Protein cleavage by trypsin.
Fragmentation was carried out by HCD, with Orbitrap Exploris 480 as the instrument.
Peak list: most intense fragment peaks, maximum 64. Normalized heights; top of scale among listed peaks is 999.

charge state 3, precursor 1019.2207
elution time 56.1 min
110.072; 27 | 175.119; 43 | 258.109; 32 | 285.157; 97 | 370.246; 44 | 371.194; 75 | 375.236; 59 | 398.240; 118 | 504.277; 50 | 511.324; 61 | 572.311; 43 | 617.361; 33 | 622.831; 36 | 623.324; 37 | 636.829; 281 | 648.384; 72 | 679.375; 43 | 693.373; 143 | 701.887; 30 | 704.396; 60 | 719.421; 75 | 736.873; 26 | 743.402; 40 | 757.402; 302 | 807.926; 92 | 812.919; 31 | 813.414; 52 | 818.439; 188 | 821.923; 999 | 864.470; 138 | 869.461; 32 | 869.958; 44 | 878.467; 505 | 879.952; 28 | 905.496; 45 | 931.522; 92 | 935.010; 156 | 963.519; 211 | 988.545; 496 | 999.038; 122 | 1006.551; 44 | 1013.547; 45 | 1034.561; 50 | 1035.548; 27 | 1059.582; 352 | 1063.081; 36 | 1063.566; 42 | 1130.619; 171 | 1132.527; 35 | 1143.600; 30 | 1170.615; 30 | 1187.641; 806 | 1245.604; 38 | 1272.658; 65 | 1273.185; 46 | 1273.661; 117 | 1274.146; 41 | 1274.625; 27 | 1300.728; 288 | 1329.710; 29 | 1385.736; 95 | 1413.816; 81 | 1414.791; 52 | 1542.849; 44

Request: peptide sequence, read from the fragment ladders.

Precursor: m/z 1019.2207; charge: 3+; neutral mass: 3054.640 Da.

y fragments, read from the C-terminus, starting with one water and one proton (19.018):
y1 175.119: +156.101 = R
y3 375.236: +200.117 = maybe L/I + S, or T + V; order not shown
y4 504.277: +129.041 = E
y5 617.361: +113.084 = L/I
y6 704.396: +87.035 = S
y7 818.439: +114.043 = N
y8 931.522: +113.083 = L/I
y9 988.545: +57.023 = G
y10 1059.582: +71.037 = A
y11 1130.619: +71.037 = A
y12 1187.641: +57.022 = G
y13 1300.728: +113.087 = L/I
y14 1413.816: +113.088 = L/I
y15 1542.849: +129.033 = E
What is left from the last y ion to MH+: 1512.80 = an unresolved gap

The b ions, taken from the N-terminus, build up from a proton (1.007):
b ion 285.157: +284.150 = maybe Q + R; order not shown
b ion 398.240: +113.083 = L/I
b ion 511.324: +113.084 = L/I
b ion 648.384: +137.060 = H
b ion 719.421: +71.037 = A
b ion 905.496: +186.075 = W
b ion 1006.551: +101.055 = T
b ion 1143.600: +137.049 = H
b ion 1272.658: +129.058 = E
b ion 1385.736: +113.078 = L/I

From b 1385.736, y 1542.849 and the neutral mass: 128.07 = Q

What the steps support is (284.150 Da)LLHAWTHELQELLGAAGLNSLE(200.117 Da)R; they leave the rest open. L is written for L/I.

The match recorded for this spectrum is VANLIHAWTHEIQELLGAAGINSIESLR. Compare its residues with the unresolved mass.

284.150: VAN, 284.148 by calculation
200.117: SL, 200.116 by calculation
Calculated mass 3054.625 Da; observed 3054.640 Da.

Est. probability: 0.99
Marked peaks: 110.072 = H immonium; 175.119 = y1; 258.109 = int(QE); 285.157 = b3; 370.246 = a4; 371.194 = int(EIQ); 375.236 = y3; 398.240 = b4; 504.277 = y4; 511.324 = b5; 572.311 = b10++; 617.361 = y5; 636.829 = b11++; 648.384 = b6; 693.373 = b12++; 704.396 = y6; 719.421 = b7; 757.402 = b13++; 812.919 = b14-H2O++; 813.414 = b14-NH3++; 818.439 = y7; 821.923 = b14++; 869.461 = b15-H2O++; 869.958 = b15-NH3++; 878.467 = b15++; 905.496 = b8; 931.522 = y8; 935.010 = b16++; 963.519 = b17++; 988.545 = y9; 999.038 = b18++; 1006.551 = b9; 1013.547 = precursor-NH3+++; 1034.561 = b19++; 1059.582 = y10; 1130.619 = y11; 1143.600 = b10; 1170.615 = y12-NH3; 1187.641 = y12; 1272.658 = b11; 1300.728 = y13; 1329.710 = y24++; 1385.736 = b12; 1413.816 = y14; 1542.849 = y15